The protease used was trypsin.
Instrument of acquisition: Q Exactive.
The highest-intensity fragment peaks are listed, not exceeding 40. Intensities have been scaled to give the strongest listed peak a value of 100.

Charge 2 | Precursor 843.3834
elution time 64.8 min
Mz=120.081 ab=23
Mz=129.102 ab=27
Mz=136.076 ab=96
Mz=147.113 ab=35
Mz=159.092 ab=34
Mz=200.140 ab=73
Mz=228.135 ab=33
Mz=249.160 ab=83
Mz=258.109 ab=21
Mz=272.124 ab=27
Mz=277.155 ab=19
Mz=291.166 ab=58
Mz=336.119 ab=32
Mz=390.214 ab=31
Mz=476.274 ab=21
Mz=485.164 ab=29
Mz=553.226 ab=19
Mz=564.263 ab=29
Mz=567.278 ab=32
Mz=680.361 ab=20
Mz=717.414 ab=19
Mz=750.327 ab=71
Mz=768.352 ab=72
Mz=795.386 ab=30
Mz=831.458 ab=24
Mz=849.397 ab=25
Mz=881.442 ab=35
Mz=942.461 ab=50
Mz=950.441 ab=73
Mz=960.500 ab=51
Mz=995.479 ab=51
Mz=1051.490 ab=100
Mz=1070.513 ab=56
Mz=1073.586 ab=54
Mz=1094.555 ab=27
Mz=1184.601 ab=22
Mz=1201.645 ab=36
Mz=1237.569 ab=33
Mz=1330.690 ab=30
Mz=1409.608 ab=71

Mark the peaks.
F immonium	120.081
y1-H2O	129.102
y1	147.113
y3	291.166
b5-H2O	485.164
y5	567.278
y6	680.361
y7	795.386
y8	942.461
y9	1070.513

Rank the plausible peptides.
EDSNGIQFDIFESGK
Confidence: 90%

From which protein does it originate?
UDP-N-acetylmuramyl-tripeptide synthetase (murE, A0AAE6IR27, Treponema phagedenis), residues 336 to 350.

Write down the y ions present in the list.
y1, y3, y5, y6, y7, y8 and y9.

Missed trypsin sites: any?
Zero missed sites.